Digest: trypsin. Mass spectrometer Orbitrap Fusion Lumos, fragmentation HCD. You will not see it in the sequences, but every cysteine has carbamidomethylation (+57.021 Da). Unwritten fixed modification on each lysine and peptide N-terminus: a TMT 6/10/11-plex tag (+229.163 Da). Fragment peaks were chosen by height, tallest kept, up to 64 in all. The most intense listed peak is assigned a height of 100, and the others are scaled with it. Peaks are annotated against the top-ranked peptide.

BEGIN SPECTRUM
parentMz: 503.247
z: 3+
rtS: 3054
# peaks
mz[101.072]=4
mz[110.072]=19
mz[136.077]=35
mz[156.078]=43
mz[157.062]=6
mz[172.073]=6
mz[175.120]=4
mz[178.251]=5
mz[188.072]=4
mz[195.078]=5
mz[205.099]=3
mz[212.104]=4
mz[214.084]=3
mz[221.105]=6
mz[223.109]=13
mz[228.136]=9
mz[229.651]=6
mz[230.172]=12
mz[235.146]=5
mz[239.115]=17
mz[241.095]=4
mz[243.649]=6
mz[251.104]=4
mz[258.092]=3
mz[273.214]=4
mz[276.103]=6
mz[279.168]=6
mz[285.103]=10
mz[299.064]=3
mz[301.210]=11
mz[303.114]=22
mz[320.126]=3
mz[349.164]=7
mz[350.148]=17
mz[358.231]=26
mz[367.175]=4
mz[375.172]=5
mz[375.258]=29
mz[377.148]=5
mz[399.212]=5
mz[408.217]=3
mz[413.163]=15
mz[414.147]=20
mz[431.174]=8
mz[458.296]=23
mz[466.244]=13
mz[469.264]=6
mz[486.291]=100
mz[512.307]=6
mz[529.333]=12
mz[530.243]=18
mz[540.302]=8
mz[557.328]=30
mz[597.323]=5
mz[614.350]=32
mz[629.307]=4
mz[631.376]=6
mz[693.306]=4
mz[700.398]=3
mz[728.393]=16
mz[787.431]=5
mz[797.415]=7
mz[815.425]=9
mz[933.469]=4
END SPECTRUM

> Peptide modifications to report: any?
Reportable modification: yes; oxidation on M11.

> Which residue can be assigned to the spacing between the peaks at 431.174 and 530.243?
Spacing 99.069 -> valine (V), residue mass 99.068.

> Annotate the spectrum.
156.078 [y(1) +H], 303.114 [y(2) +M(+15.99)], 431.174 [y(3) +Q], 530.243 [y(4) +V], 693.306 [y(5) +Y], 301.210 [b(1) +A], 358.231 [b(2) +G], 486.291 [b(3) +Q], 557.328 [b(4) +A], 614.350 [b(5) +G], 728.393 [b(6) +N], 815.425 [b(7) +S], 239.115 [y(2)-CH4SO], 285.103 [y(2)-H2O], 367.175 [y(3)-CH4SO], 413.163 [y(3)-H2O], 414.147 [y(3)-NH3], 466.244 [y(4)-CH4SO], 629.307 [y(5)-CH4SO], 469.264 [b(3)-NH3], 540.302 [b(4)-NH3], 597.323 [b(5)-NH3], 797.415 [b(7)-H2O], 273.214 [a(1)], 458.296 [a(3)], 529.333 [a(4)], 700.398 [a(6)], 787.431 [a(7)], 172.073 [internal GN], 223.109 [internal SY-CO], 228.136 [internal VQ], 251.104 [internal SY], 276.103 [internal QM(+15.99)], 375.172 [internal VQM(+15.99)], 101.072 [immonium Q], 110.072 [immonium H], 136.077 [immonium Y], 230.172 [intact tag]

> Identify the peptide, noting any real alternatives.
1. AGQAGNSYVQM(+15.99)H: good